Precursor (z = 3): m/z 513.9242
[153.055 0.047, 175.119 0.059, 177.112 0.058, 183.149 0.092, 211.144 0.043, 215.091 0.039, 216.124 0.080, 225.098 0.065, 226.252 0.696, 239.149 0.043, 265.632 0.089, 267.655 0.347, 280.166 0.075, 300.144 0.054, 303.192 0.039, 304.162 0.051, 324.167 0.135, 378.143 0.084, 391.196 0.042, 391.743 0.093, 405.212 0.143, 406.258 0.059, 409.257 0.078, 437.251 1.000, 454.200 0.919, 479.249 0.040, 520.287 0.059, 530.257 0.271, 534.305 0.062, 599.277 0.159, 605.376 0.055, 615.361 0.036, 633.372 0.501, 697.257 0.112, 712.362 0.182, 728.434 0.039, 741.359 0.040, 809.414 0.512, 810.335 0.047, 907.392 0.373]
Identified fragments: 175.119 is y1, 304.162 is y2, 530.257 is y4, 265.632 is y4++, 697.257 is y5, 810.335 is y6, 907.392 is y7, 454.200 is y7++, 225.098 is b2, 324.167 is b3, 437.251 is b4, 534.305 is b5, 267.655 is b5++, 633.372 is b6, 599.277 is y5-H3PO4, 300.144 is y5-H3PO4++, 712.362 is y6-H3PO4, 809.414 is y7-H3PO4, 405.212 is y7-H3PO4++, 615.361 is b6-H2O, 409.257 is a4, 605.376 is a6, 183.149 is int. IP-CO, 211.144 is int. IP, 378.143 is int. PLS(+79.97)
What it could be:
1) HSVIPVPLS(+79.97)PEER (almost certain, 99%)
Mods: phosphorylation on S9
Formula: C65H107N18O23P
Error: +0.9 ppm
Explained intensity: 79%
Bonds covered: 10 of 12
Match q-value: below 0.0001
Precursor neutral mass: 1538.751 Da

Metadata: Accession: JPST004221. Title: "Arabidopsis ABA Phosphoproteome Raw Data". Species sampled: Arabidopsis thaliana. Sample conditions: strain: Col-0; genotype: wild type; material: root; treatment: abscisic acid (ABA); dose: 50 µM; time: 0 min; extract: phosphopeptide enrichment (HAMMOC). The proteins underwent trypsin digestion. Data were collected with HCD fragmentation on Q Exactive.